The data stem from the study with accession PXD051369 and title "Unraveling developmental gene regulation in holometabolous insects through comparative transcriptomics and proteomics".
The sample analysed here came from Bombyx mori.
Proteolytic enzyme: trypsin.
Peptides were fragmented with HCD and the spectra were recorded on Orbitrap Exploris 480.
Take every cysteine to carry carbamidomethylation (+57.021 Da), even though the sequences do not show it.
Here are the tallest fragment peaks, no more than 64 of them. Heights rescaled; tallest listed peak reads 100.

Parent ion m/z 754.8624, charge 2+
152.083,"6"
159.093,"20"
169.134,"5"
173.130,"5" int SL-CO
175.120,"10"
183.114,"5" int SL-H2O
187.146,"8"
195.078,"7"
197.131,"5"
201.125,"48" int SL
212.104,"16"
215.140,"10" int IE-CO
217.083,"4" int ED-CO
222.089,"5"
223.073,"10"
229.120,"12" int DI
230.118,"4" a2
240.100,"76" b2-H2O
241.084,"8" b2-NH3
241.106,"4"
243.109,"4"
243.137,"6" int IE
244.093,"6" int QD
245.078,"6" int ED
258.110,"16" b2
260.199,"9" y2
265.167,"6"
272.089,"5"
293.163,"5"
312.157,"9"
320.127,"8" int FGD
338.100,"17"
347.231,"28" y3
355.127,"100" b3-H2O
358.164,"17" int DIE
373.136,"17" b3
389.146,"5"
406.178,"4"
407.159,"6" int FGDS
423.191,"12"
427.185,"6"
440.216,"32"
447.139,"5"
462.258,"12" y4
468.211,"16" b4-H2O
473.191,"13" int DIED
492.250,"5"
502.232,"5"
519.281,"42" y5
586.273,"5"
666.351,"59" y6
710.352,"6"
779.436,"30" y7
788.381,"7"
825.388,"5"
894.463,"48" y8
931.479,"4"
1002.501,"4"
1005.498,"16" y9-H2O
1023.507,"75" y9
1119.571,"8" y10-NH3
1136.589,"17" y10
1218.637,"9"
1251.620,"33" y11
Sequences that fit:
#1 EQDIEDIFGDSLK | 99%
Modifications: none
Molecular formula: C65H101N15O26
Mass error: +4.0 ppm
Matched intensity: 75%
Backbone bonds with an ion: 10 of 12
Protein: Egg-specific protein (693022, Q17219)
Protein's organism: Bombyx mori
Observed mass: 1507.710 Da